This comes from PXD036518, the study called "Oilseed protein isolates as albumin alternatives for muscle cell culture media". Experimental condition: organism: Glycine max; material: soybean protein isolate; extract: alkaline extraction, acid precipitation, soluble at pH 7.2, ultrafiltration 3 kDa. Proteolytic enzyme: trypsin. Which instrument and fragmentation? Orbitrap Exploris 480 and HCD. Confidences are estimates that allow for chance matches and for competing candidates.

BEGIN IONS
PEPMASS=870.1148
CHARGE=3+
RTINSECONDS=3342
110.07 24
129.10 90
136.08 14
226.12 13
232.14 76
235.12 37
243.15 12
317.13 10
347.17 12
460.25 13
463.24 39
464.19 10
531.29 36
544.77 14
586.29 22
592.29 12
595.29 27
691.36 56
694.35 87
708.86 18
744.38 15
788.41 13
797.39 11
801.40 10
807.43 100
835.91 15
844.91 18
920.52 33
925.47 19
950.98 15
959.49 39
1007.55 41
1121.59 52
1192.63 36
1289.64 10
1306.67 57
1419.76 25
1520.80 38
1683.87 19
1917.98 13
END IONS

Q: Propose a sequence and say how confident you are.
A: {"KNAMFVPHYTLNANSIIYALN(deam)GR": "99%"}

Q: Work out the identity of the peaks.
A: [(110.07, "imm. H"), (136.08, "imm. Y"), (226.12, "b2-NH3+"), (232.14, "y2+"), (235.12, "internal PH"), (243.15, "b2+"), (317.13, "internal NAM"), (347.17, "y3+"), (460.25, "y4+"), (463.24, "b8++"), (464.19, "internal NAMF"), (531.29, "y5+"), (544.77, "b9++"), (586.29, "b10-H2O++"), (592.29, "b5+"), (595.29, "b10++"), (691.36, "b6+"), (694.35, "y6+"), (708.86, "b12++"), (744.38, "b13++"), (788.41, "b7+"), (801.40, "b14++"), (807.43, "y7+"), (835.91, "b15-H2O++"), (844.91, "b15++"), (920.52, "y8+"), (925.47, "b8+"), (950.98, "y17-NH3++"), (959.49, "y17++"), (1007.55, "y9+"), (1121.59, "y10+"), (1192.63, "y11+"), (1289.64, "y12-NH3+"), (1306.67, "y12+"), (1419.76, "y13+"), (1520.80, "y14+"), (1683.87, "y15+"), (1917.98, "y17+")]

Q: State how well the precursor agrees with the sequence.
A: The theoretical m/z is 870.1162, which gives an error of -1.6 ppm.

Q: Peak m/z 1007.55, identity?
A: The peak at m/z 1007.55 comes from y9+, that is, the last 9 residues (SIIYALNGR), charge 1+.

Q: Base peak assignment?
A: m/z 807.43 corresponds to y7+, i.e. the last 7 residues (IYALNGR), charge 1+.

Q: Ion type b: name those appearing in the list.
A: b2, b5, b6, b7, b8, b9, b10, b12, b13, b14 and b15.